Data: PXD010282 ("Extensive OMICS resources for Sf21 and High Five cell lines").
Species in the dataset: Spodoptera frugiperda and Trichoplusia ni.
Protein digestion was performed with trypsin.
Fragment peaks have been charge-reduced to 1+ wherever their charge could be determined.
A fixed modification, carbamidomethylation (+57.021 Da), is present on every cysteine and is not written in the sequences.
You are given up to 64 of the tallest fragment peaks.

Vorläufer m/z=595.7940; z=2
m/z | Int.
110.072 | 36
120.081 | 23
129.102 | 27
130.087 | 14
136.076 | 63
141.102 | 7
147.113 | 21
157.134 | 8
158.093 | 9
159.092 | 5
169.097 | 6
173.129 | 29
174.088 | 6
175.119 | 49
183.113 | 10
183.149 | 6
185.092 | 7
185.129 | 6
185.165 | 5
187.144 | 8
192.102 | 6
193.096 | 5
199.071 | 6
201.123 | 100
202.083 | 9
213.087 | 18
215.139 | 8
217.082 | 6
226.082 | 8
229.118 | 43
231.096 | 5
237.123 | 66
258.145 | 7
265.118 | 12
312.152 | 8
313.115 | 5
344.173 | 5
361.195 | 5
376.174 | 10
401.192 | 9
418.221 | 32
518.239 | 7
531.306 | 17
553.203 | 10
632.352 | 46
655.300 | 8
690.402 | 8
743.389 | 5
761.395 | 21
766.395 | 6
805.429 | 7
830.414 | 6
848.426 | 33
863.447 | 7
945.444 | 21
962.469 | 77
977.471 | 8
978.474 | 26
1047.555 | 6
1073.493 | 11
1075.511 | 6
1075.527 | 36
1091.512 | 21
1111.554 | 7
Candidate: VENSETLGWR
ID confidence: high, 99%
Molecular formula: C51H79N15O18
Calculated monoisotopic mass: 1189.5728 Da
Mass error: +0.6 ppm
Intensity explained: 52%
Bond coverage: 9 of 9
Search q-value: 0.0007
Residues whose order the peaks leave open: none
Peaks accounted for: 158.093 is y_1-NH3, 159.092 is W immonium, 174.088 is internal NS-CO, 175.119 is y_1, 187.144 is internal TL-CO, 199.071 is internal SE-H2O, 201.123 is a_2, 202.083 is internal NS, 213.087 is internal ET-H2O, 215.139 is internal TL, 217.082 is internal SE, 229.118 is b_2, 231.096 is internal ET, 344.173 is y_2-NH3, 361.195 is y_2, 401.192 is y_3-NH3, 418.221 is y_3, 531.306 is y_4, 632.352 is y_5, 743.389 is y_6-H2O, 761.395 is y_6, 830.414 is y_7-H2O, 848.426 is y_7, 945.444 is y_8-NH3, 962.469 is y_8, 1073.493 is y_9-H2O, 1091.512 is y_9